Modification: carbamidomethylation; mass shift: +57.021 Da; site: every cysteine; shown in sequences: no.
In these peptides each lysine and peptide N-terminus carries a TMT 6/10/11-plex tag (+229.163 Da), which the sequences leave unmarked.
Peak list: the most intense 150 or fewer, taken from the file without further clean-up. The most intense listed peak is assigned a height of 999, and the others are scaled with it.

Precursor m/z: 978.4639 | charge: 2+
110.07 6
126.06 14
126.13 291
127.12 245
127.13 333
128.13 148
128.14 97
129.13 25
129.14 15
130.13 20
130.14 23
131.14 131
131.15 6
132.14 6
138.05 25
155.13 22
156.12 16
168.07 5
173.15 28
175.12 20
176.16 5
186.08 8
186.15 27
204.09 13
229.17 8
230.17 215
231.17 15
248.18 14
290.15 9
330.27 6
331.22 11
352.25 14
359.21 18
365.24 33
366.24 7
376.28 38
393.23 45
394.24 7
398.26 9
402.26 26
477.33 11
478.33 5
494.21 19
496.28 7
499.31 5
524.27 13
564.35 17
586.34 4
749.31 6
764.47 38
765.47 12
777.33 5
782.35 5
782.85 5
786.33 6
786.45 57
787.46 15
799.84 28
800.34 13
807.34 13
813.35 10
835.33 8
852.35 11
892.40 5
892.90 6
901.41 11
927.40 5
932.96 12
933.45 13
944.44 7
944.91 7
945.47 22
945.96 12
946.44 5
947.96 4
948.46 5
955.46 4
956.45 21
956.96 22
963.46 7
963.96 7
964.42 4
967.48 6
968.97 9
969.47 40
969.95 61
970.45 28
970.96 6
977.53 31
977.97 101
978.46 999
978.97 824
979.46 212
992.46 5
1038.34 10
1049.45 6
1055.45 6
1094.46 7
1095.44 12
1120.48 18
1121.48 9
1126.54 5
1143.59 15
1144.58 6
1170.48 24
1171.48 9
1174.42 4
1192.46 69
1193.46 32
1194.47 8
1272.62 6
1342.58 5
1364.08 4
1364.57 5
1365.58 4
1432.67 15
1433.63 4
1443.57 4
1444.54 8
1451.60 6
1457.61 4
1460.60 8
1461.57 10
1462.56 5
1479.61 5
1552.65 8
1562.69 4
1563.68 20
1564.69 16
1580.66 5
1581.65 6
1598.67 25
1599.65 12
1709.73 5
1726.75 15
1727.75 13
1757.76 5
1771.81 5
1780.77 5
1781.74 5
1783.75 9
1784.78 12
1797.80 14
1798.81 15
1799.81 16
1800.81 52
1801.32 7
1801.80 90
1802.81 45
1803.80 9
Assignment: YMCENQDSISTK + a sodium ion in place of a proton (+21.982 Da) (site open), highly likely
From protein: Albumin (ALB, P49822)
Protein positions: 287-298
Organism: Canis lupus
Annotated peaks:
* 376.28 = y1
* 477.33 = y2
* 564.35 = y3
* 764.47 = y5
* 1143.59 = y8
* 1272.62 = y9
* 1432.67 = y10
* 1563.68 = y11
* 782.35 = y11^2
* 393.23 = b1
* 524.27 = b2
* 813.35 = b4
* 927.40 = b5
* 1055.45 = b6
* 1192.46 = b7
* 1479.61 = b10
* 1580.66 = b11
* 365.24 = a1
* 496.28 = a2
* 1451.60 = a10
* 1552.65 = a11
* 969.47 = precursor-18^2
* 969.95 = precursor-17^2
* 978.46 = precursor^2
* 230.17 = whole tag
* 126.13 = reporter
* 127.12 = reporter
* 127.13 = reporter
* 128.13 = reporter
* 128.14 = reporter
* 129.13 = reporter
* 129.14 = reporter
* 130.13 = reporter
* 130.14 = reporter
* 131.14 = reporter
* 131.15 = reporter
* 132.14 = reporter 13C
* 231.17 = whole tag 13C
* 366.24 = a1 13C
* 394.24 = b1 13C
* 478.33 = y2 13C
* 765.47 = y5 13C
* 782.85 = y11^2 13C
* 970.45 = precursor-17^2 13C
* 970.96 = precursor-17^2 13C2
* 978.97 = precursor^2 13C
* 979.46 = precursor^2 13C2
* 1193.46 = b7 13C
* 1194.47 = b7 13C2
* 1564.69 = y11 13C

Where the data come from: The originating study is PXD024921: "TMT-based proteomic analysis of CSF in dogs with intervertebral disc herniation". Source species: Canis lupus familiaris. Cleaved with trypsin. Spectrometer: Q Exactive Plus.